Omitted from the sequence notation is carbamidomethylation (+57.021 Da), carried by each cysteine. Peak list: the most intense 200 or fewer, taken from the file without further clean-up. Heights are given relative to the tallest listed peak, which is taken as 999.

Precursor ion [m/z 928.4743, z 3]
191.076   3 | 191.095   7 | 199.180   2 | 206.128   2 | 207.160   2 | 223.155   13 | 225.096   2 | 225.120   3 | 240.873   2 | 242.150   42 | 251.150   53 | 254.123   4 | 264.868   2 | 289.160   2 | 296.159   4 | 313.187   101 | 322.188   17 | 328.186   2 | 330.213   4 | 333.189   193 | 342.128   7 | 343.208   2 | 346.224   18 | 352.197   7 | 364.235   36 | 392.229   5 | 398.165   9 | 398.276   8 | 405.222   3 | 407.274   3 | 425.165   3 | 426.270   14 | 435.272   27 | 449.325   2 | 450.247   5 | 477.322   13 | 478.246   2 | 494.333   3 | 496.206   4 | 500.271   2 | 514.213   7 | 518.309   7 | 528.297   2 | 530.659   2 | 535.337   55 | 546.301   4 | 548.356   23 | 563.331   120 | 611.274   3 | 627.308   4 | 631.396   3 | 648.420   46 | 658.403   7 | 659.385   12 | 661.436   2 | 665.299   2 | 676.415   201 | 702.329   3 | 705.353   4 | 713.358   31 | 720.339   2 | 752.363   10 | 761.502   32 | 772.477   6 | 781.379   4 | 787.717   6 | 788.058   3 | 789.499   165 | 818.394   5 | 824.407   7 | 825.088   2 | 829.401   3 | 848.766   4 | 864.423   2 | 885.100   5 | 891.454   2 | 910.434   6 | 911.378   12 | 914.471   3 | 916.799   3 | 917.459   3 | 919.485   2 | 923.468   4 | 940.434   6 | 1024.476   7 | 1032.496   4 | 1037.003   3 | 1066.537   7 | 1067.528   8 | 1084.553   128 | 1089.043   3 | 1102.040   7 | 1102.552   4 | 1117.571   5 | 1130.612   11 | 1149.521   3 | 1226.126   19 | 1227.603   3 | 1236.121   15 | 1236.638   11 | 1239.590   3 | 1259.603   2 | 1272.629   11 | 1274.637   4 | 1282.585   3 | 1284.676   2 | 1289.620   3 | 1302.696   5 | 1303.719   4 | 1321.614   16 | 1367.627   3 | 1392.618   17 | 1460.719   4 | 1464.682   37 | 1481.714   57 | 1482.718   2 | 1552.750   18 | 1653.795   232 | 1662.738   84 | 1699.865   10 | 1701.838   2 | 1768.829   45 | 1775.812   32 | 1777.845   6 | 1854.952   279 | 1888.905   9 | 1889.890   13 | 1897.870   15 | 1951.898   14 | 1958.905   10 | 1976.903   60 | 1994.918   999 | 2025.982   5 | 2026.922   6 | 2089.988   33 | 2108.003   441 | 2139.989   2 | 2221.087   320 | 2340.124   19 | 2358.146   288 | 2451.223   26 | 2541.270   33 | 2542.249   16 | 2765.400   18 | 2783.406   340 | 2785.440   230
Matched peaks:
ion	m/z
LH-CO internal	223.16
b2	242.15
LH internal	251.15
b3-NH3	296.16
b3	313.19
ALH internal	322.19
y3	333.19
PED internal	342.13
LHL internal	364.24
PGAGD internal	398.17
a4	398.28
b4	426.27
ALHL internal	435.27
QALH internal	450.25
LHLL internal	477.32
PEDTA internal	514.21
a5	535.34
b5-NH3	546.30
b5	563.33
a6	648.42
b6-H2O	658.40
b6-NH3	659.39
b6	676.42
y7	713.36
a7	761.50
b7-NH3	772.48
b7	789.50
y18-H2O 2+	818.39
y20-H2O 2+	940.43
y11-H2O	1066.54
y11-NH3	1067.53
y11	1084.55
y23-H2O 2+	1102.04
b10	1130.61
b25 2+	1226.13
y25-NH3 2+	1227.60
y25 2+	1236.12
b12	1302.70
y15-NH3	1367.63
y16-NH3	1464.68
y16	1481.71
y16 isotope	1482.72
y17	1552.75
y18	1653.80
b17	1699.87
y19	1768.83
y20	1897.87
y21-H2O	1976.90
y21	1994.92
y22-H2O	2089.99
y22	2108.00
y23	2221.09
y24-H2O	2340.12
y24	2358.15
b25	2451.22
prec	2783.41
Assignment: LQALHLLPEDTAPGAGDSAGRPAPDGTR
Reliability: very strong, 99%
Mods: none
Chemical formula: C118H191N37O41
Calculated monoisotopic mass: 2782.3998 Da
Error: +0.4 ppm
Share of listed intensity explained: 80%
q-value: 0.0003
Source protein: Pentachlorophenol 4-monooxygenase (pcpB3, A0ABY3YUB9)
Residues: 524-551
Taxon: Streptomyces rimosus
Measured neutral mass: 2782.401 Da
Residues whose order the peaks leave open: L1-Q2, P13-D17, S18-R21, P22-D25, G26-R28

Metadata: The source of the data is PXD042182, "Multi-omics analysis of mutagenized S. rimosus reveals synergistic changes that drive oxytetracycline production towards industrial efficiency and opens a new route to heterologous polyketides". Source species: Streptomyces rimosus subsp. rimosus. Recorded for this sample: material: cells. The protease used was trypsin. Instrument = Q Exactive HF. The software merged each recognised isotope cluster into one peak at charge 1.